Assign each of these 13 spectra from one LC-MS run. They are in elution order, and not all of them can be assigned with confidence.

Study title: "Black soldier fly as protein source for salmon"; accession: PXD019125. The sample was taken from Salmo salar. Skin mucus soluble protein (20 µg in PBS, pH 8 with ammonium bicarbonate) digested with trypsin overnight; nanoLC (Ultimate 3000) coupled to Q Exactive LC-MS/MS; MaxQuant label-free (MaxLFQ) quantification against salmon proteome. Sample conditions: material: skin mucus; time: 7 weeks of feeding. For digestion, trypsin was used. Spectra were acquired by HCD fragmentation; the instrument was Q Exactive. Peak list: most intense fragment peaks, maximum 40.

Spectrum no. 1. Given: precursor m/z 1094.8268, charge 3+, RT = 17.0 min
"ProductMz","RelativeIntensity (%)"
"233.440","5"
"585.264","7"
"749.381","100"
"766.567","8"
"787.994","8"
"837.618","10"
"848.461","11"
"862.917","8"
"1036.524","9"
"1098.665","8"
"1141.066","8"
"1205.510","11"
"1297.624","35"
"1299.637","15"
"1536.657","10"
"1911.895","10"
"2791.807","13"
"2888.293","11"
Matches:
  SSSSHVSSSSSGQSSGVSSSSVSSSSTVPSSTTTR with an M+3 precursor, probability 55%
Annotated peaks:
  749.381 y7
  1297.624 y13
  848.461 y8
  1205.510 b13
  1036.524 y10
  585.264 b6

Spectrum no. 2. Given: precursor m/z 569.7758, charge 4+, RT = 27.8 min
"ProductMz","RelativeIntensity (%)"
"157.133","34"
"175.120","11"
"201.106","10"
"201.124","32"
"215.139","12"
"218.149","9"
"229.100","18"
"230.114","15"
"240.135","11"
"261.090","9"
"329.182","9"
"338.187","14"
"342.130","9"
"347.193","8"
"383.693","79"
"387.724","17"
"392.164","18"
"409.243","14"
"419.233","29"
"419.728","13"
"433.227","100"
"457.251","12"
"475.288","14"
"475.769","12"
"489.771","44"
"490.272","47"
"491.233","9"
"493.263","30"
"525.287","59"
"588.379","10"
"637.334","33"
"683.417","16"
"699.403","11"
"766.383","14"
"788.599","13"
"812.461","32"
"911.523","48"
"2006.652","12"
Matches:
  RQAHLC[Carbamidomethyl]VLAANC[Carbamidomethyl]DEPMYVK with an M+1 precursor, probability 90%
Annotated peaks:
  433.227 b7^2
  383.693 b6^2
  525.287 b9^2
  490.272 b8^2 iso1
  489.771 b8^2
  637.334 y5
  493.263 b4
  392.164 PMY internal
  229.100 PM internal
  338.187 b3-18
  409.243 y3
  766.383 b6
  201.106 PM-28 internal
  491.233 PMYV internal
  342.130 DEP internal

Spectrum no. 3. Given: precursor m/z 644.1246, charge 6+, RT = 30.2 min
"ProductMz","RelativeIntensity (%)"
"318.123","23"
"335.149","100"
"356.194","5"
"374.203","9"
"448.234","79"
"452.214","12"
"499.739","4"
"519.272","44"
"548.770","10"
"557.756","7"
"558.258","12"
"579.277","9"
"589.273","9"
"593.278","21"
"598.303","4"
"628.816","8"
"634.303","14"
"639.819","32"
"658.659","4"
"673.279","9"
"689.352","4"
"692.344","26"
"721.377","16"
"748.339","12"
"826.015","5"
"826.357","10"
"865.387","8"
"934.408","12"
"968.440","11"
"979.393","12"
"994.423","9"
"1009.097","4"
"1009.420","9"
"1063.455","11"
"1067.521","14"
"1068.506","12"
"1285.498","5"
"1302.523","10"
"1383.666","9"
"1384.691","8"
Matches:
  STKGPFAQC[Carbamidomethyl]HAVVPPQEHFEEC[Carbamidomethyl]MKEGEGGDALC[Carbamidomethyl]R with an M+1 precursor, probability 90%
Annotated peaks:
  335.149 y2
  448.234 y3
  519.272 y4
  692.344 b13^2
  318.123 y2-17
  593.278 b11^2
  634.303 y5
  934.408 y9
  452.214 PPQE internal
  748.339 y7
  558.258 b10^2 iso1
  1063.455 y10
  826.357 y21^3 iso1
  1383.666 b13
  374.203 b4
  589.273 PPQEH internal
  557.756 b10^2
  826.015 y21^3
  356.194 b4-18
  689.352 b7

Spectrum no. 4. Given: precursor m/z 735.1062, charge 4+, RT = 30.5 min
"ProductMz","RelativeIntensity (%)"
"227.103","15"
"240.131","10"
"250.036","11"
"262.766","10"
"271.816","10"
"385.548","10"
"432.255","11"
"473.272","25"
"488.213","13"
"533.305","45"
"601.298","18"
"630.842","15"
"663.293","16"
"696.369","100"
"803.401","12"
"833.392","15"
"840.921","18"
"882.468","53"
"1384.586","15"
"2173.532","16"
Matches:
  SREDLPTADSDHFKTPEQSVYTGLSR with an M+1 precursor, probability 60%
Annotated peaks:
  696.369 y6
  882.468 y8
  533.305 y5
  601.298 b5
  227.103 PE internal
  488.213 b4
  432.255 y4

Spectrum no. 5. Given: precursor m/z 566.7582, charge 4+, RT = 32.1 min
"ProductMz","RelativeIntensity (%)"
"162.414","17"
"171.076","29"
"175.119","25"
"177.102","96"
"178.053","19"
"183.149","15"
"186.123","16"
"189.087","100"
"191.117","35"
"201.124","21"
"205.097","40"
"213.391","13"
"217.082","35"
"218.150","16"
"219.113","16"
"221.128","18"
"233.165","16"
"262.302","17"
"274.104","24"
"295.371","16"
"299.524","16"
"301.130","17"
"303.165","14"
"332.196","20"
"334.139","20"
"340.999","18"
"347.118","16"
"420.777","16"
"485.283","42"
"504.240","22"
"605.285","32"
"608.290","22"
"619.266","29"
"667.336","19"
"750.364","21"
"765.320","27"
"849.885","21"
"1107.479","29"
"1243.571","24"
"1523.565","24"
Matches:
  SEGFEVAYHHLDIC[Carbamidomethyl]DQGSAK with an M+1 precursor, probability 90%
Annotated peaks:
  189.087 a2
  217.082 b2
  605.285 y6
  765.320 y7
  274.104 b3
  1243.571 y11
  201.124 y2-17
  334.139 EGF internal
  218.150 y2

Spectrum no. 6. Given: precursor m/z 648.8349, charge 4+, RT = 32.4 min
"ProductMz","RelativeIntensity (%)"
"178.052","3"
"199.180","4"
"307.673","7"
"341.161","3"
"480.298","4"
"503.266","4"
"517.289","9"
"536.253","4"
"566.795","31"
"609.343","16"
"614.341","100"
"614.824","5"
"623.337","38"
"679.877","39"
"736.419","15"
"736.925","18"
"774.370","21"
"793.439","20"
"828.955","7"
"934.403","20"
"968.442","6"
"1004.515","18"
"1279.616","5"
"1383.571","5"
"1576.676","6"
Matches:
  KLGHERPADQILLNAC[Carbamidomethyl]C[Carbamidomethyl]PGWVR with an M+2 precursor, probability 90%
Annotated peaks:
  614.341 y5
  679.877 b12^2
  623.337 b11^2
  566.795 b10^2
  774.370 y6
  793.439 b14^2
  934.403 y7
  736.925 b13^2 iso1
  1004.515 b9
  736.419 b13^2
  517.289 y4
  307.673 y5^2
  828.955 b15^2
  614.824 b11-17^2
  341.161 PGW internal

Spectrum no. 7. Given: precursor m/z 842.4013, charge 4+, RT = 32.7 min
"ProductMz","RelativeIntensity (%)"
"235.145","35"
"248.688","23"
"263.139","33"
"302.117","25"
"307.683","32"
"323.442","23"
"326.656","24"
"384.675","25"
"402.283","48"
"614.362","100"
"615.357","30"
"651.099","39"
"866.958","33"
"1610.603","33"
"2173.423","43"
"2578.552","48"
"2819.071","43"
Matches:
  VYYFNHITNASQWERPVGSGDGSGEPDKVR with an M+1 precursor, probability 20%
  VYYFN[Deamidated]HITNASQWERPVGSGDGSGEPDKVR, probability 15%
  VYYFNHITN[Deamidated]ASQWERPVGSGDGSGEPDKVR, probability 15%
Annotated peaks under the best match:
  614.362 y5
  402.283 y3
  235.145 a2
  263.139 b2
  307.683 y5^2

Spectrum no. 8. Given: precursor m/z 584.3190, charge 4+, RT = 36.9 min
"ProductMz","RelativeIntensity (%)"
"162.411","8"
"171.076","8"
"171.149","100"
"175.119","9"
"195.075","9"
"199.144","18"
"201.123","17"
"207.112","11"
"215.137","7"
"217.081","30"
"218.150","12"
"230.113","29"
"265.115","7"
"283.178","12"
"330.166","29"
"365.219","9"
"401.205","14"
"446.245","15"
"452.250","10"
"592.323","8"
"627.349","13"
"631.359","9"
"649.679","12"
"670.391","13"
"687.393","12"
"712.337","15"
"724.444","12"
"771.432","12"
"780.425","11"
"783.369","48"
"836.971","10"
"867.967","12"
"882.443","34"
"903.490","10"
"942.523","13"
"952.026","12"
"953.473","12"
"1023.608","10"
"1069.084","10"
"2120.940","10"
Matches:
  VVTDLALRTPGKEAVAMESFAK with an M+1 precursor, probability 90%
Annotated peaks:
  171.149 a2
  783.369 y7
  882.443 y8
  217.081 TD internal
  330.166 TDL internal
  199.144 b2
  201.123 y2-17
  712.337 y6
  401.205 TDLA internal
  867.967 y16^2
  283.178 PGK internal
  218.150 y2
  953.473 y9
  903.490 y17^2
  452.250 y4
  365.219 y3

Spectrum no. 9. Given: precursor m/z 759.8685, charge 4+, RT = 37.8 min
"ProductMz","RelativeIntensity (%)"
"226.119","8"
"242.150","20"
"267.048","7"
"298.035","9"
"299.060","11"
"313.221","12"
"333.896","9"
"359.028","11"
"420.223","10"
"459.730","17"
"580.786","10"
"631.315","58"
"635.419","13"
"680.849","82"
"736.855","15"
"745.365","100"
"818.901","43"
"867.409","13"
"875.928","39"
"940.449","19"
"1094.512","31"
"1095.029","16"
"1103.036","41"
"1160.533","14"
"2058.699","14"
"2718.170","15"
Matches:
  LAGVC[Carbamidomethyl]SKDPDLENFEVTLENNNRGSTR with an M+1 precursor, probability 90%
Annotated peaks:
  745.365 y13^2
  680.849 y12^2
  631.315 y11^2
  818.901 y14^2
  1103.036 y19^2
  875.928 y15^2
  1094.512 y19-17^2
  242.150 b3
  940.449 y16^2
  459.730 y8^2
  736.855 y13-17^2
  1160.533 y20^2
  867.409 y15-17^2
  580.786 y10^2
  420.223 y4

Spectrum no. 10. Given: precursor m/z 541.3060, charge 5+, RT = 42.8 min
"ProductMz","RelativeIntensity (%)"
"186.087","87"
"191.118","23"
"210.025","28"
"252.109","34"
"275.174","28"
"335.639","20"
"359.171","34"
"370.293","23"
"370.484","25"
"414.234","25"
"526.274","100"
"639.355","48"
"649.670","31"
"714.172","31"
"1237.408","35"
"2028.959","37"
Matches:
  ANAFVAELKGLDPARVNVPVIGGHAGK with an M+2 precursor, probability 60%
Annotated peaks:
  526.274 y6
  186.087 b2
  639.355 y7
  252.109 GGH internal
  275.174 y3
  414.234 KGLD internal

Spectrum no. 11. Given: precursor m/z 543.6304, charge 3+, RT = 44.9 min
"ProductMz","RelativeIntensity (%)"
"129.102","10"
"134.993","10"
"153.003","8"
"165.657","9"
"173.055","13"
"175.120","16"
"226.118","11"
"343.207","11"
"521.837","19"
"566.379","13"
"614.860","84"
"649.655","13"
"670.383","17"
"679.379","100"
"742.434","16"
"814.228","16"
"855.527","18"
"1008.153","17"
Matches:
  N[Deamidated]GVEGEGIILFRPAR, probability 90%
Annotated peaks:
  679.379 y12^2
  614.860 y11^2
  855.527 y7-17
  670.383 y12-18^2
  742.434 y6-17
  175.120 y1
  173.055 b2
  343.207 y3

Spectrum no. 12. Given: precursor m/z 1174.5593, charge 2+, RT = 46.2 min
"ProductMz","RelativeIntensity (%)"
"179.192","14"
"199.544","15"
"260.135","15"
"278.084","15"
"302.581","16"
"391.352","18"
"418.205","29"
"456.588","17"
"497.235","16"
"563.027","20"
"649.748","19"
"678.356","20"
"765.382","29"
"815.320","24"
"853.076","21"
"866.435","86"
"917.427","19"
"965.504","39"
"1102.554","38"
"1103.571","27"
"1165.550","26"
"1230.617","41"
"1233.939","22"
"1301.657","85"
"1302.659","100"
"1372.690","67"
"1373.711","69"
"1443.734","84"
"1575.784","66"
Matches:
  GVGATEEEMAAAQHVTSFLGGER with an M+1 precursor, probability 90%
Annotated peaks:
  1302.659 y12 iso1
  866.435 y8
  1301.657 y12
  1443.734 y14
  1372.690 y13
  1230.617 y11
  965.504 y9
  1102.554 y10
  418.205 y4
  765.382 y7
  1165.550 precursor-17^2
  678.356 y6
  497.235 b6-18

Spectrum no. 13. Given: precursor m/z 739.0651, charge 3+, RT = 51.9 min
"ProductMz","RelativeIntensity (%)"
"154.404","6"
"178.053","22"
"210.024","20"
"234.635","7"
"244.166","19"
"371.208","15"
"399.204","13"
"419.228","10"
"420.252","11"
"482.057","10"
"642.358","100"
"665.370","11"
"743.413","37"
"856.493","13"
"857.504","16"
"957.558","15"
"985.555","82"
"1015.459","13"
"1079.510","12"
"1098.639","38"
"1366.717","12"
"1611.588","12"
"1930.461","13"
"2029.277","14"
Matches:
  RWVLSTIELVEEDPGPFPK with an M+3 precursor, probability 90%
Annotated peaks:
  642.358 y6
  985.555 b8
  1098.639 b9
  743.413 b6
  244.166 y2
  857.504 b7 iso1
  1015.459 y9
  399.204 PGPF internal
  856.493 b7